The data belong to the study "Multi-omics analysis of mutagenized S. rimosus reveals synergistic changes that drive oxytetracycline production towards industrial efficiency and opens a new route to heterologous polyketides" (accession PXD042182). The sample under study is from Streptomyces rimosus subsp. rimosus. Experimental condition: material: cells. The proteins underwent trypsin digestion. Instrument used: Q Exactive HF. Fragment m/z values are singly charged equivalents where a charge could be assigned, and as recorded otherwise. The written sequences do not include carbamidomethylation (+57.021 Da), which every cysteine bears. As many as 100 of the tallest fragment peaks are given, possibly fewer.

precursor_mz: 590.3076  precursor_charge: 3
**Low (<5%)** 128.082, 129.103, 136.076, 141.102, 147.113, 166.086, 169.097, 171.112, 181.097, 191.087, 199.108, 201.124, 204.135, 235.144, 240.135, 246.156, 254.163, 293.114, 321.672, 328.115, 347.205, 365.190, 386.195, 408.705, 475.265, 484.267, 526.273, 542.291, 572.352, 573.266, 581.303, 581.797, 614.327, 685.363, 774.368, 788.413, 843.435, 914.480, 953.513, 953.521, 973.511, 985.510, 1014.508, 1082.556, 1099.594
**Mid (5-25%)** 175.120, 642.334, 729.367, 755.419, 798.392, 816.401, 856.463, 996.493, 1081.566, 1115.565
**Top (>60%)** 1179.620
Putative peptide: PRPYGTGSPTLTGHTAR (prob. 0.99)
Modified residues: none
Calculated mass: 1767.9016 Da
Precursor error: -0.4 ppm
Backbone bonds with an ion: 10 of 16
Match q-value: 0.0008
Source protein: CHAD domain protein (SRIMR7_16460, A0ABY3Z1B8)
Measured neutral mass: 1767.901 Da
Residues whose order the peaks leave open: P1-R2, P3-G7, T12-G13
Peaks accounted for:
mz,ion
642.334,y(6)
755.419,y(7)
175.120,y(1)
996.493,b(10)-H2O
798.392,b(8)-H2O
816.401,b(8)
856.463,y(8)
729.367,b(7)
953.513,y(9)
254.163,b(2)
788.413,a(8)
136.076,Y immonium
1014.508,b(10)
347.205,y(3)
484.267,y(4)
365.190,b(7)(2+)
408.705,b(8)(2+)
246.156,y(2)
321.672,y(6)(2+)